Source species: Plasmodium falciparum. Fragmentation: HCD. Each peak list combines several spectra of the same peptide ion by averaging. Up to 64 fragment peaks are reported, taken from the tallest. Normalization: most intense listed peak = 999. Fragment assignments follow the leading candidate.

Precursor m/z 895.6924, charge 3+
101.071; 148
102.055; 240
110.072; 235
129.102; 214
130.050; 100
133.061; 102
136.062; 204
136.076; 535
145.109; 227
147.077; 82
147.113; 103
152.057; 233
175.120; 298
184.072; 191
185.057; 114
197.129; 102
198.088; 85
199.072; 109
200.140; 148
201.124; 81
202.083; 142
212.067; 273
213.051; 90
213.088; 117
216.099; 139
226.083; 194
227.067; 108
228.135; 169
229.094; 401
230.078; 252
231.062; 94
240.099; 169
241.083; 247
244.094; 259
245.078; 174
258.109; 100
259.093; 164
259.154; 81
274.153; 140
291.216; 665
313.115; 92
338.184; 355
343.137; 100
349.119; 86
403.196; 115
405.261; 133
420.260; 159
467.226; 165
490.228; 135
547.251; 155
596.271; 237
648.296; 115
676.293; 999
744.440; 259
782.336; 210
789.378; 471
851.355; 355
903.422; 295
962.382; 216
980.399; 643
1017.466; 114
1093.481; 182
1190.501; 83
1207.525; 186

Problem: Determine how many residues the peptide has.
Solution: Residues: 21.

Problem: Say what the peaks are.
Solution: 102.055 imm. E; 136.076 imm. Y; 145.109 intact tag; 175.120 y1+; 200.140 internal IN-CO; 216.099 internal NE-CO; 226.083 internal NE-H2O; 228.135 internal IN; 229.094 internal NN; 241.083 internal EE-H2O; 244.094 internal NE; 259.093 internal EE; 274.153 b1+; 338.184 y2+; 349.119 internal SM[+15.9949]N; 403.196 b2+; 467.226 y3+; 490.228 b3+; 547.251 b4+; 596.271 y4+; 648.296 a5+; 676.293 b5+; 782.336 y6+; 789.378 b6+; 851.355 y7-H3PO4+; 903.422 b7+; 980.399 y8-H3PO4+; 1017.466 b8+; 1093.481 y9-H3PO4+; 1207.525 y10-H3PO4+

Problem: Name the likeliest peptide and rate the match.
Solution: [+144.1021]-EESGEINNESM[+15.9949]NLES[+79.9663]GEEEYR
Reliability: confident, 99%
Close rivals: n/a

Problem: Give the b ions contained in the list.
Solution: b1, b2, b3, b4, b5, b6, b7 and b8.

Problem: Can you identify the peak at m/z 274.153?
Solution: m/z 274.153 represents b1+, namely the first residue (E), charge 1+.

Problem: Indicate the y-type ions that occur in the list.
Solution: y1, y2, y3, y4 and y6.